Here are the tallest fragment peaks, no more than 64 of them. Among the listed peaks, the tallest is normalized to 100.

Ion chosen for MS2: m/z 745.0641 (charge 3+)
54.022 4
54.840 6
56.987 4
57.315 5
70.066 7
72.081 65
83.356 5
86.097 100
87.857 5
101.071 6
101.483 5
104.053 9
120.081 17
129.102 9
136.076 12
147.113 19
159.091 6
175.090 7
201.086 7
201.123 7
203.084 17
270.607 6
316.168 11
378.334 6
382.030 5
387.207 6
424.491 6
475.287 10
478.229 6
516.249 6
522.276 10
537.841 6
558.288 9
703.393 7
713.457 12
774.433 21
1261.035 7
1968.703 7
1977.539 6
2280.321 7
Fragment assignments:
| m/z | ion |
|---|---|
| 147.113 | y1 +K |
| 475.287 | y4 +SQI |
| 703.393 | y6 +DI |
| 774.433 | y7 +A |
| 203.084 | b2 +MA |
| 316.168 | b3 +I |
| 387.207 | b4 +A |
| 516.249 | b5 +E |
| 129.102 | y1-H2O |
| 175.090 | a2 |
| 201.086 | int AE |
| 201.123 | int SL |
| 72.081 | immonium V |
| 86.097 | immonium L/I |
| 101.071 | immonium Q |
| 104.053 | immonium M |
Possible peptides:
  MAIAESLTNLAASSVADISQIK (90%)
Modified residues: none
Monoisotopic mass: 2232.1671 Da
Error: +1.5 ppm
Intensity explained: 65%
Bond coverage: 8 of 21
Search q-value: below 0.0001
Organism: Cryptococcus neoformans
Neutral mass: 2232.170 Da

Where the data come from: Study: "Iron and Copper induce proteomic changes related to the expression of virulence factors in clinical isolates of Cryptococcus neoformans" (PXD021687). Origin (species): Cryptococcus neoformans VNI. Conditions of this sample: strain: clinical isolate 2807 (VNI); material: cytoplasmic protein extract of yeast cells; medium: minimal medium. Proteins were digested with trypsin. The mass spectrometer used for acquisition was Q Exactive HF.